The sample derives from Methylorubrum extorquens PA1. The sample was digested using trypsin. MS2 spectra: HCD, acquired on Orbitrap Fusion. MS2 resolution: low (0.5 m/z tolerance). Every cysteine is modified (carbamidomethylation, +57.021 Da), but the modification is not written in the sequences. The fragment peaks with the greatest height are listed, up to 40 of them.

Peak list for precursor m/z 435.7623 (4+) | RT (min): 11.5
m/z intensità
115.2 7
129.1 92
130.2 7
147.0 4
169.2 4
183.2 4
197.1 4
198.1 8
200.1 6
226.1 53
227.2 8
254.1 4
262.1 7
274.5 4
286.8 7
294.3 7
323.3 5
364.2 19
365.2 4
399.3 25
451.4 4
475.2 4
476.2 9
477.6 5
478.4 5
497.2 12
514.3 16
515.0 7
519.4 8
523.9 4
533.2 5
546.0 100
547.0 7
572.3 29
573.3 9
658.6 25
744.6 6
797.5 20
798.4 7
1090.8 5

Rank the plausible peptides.
#1 AKPQPKPPVPKPQTAR (confidence 99%)

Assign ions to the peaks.
475.2 y4, 572.3 y5, 286.8 y5++, 797.5 y7, 399.3 y7++, 497.2 y9++, 1090.8 y10, 546.0 y10++, 364.2 y10+++, 658.6 y12++, 514.3 y14+++, 200.1 b2, 183.2 b2-NH3, 573.3 y5 M+1, 798.4 y7 M+1

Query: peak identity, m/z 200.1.
For m/z 200.1, the assignment is b2: the first 2 residues (AK), charge 1+.